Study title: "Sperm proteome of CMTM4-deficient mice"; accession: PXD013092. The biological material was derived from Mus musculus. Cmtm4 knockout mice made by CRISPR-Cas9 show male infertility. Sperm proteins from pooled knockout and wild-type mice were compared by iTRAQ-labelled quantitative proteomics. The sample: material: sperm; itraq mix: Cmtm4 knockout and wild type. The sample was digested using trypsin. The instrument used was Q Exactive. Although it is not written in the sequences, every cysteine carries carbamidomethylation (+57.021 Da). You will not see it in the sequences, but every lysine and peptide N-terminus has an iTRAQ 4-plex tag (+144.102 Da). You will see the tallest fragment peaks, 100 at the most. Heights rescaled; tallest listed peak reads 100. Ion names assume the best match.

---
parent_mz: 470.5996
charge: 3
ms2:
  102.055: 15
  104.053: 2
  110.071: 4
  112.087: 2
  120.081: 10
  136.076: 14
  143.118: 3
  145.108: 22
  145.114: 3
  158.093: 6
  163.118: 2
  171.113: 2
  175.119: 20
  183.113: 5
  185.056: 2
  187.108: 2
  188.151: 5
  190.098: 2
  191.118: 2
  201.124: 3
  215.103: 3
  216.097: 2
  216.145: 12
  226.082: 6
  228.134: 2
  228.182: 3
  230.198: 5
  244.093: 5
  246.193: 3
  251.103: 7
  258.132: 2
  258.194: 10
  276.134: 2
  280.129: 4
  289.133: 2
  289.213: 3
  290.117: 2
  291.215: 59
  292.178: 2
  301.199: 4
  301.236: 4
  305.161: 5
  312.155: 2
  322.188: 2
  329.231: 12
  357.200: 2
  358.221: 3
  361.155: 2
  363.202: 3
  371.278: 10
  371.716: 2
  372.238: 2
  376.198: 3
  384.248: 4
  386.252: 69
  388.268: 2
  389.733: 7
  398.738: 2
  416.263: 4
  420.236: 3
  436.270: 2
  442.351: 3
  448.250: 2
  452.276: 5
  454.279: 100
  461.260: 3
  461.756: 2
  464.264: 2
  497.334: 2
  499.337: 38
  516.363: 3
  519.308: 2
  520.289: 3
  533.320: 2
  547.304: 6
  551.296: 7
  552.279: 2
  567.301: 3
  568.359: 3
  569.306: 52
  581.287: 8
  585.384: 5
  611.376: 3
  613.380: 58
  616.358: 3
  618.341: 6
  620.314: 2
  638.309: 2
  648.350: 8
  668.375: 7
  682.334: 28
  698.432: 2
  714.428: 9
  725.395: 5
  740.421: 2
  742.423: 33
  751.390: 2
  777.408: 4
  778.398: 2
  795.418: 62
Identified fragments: 291.215 -> y1+ +K | 454.279 -> y2+ +Y | 569.306 -> y3+ +D | 668.375 -> y4+ +V | 216.145 -> b1+ +A | 329.231 -> b2+ +L | 386.252 -> b3+ +G | 499.337 -> b4+ +L | 613.380 -> b5+ +N | 742.423 -> b6+ +E | 436.270 -> y2-H2O+ | 551.296 -> y3-H2O+ | 552.279 -> y3-NH3+ | 725.395 -> b6-NH3+ | 188.151 -> a1+ | 301.236 -> a2+ | 585.384 -> a5+ | 714.428 -> a6+ | 143.118 -> int LG-CO | 171.113 -> int LG | 187.108 -> int VD-CO | 215.103 -> int VD | 216.097 -> int NE-CO | 226.082 -> int NE-H2O | 228.134 -> int LN | 244.093 -> int NE | 102.055 -> immonium E | 136.076 -> immonium Y | 145.108 -> whole tag
First choice: ALGLNEVDYK 99%
Mods: only the fixed ones | Elemental formula: C58[13C]6H104N14[15N]2O19 | Precursor mass error: -2.5 ppm | Intensity explained: 62% | Observed mass: 1408.777 Da | Order not fixed by the main ion series: none